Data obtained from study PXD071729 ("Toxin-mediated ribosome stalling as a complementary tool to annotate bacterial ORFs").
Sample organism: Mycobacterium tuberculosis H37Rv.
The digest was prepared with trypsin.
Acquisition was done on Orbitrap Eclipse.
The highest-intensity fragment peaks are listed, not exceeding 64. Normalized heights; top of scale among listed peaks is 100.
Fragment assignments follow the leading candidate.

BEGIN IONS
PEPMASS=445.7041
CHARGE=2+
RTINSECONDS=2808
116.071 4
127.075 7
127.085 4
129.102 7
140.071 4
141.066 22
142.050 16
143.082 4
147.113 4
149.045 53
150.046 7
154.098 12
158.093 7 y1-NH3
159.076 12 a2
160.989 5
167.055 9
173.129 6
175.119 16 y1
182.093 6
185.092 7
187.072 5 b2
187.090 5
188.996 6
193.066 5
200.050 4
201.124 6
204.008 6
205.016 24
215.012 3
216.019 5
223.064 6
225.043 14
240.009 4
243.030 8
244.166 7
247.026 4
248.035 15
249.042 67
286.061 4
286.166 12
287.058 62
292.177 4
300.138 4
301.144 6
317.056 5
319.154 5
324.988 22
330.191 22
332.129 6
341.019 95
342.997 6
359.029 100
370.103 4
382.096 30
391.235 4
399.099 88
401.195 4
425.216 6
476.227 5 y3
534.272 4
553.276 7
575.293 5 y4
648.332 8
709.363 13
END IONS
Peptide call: DAEVWDR
Reliability: good
PTMs: none | Chemical formula: C38H55N11O14 | Calculated mass: 889.3930 Da | Mass error: +0.7 ppm | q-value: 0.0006 | From protein: Ribonucleoside-diphosphate reductase subunit beta nrdF2 (nrdF2, P9WH71) | Protein positions: 24-30 | Species: Mycobacterium tuberculosis | Observed mass: 889.394 Da | Order not fixed by the main ion series: D1-A2, W5-D6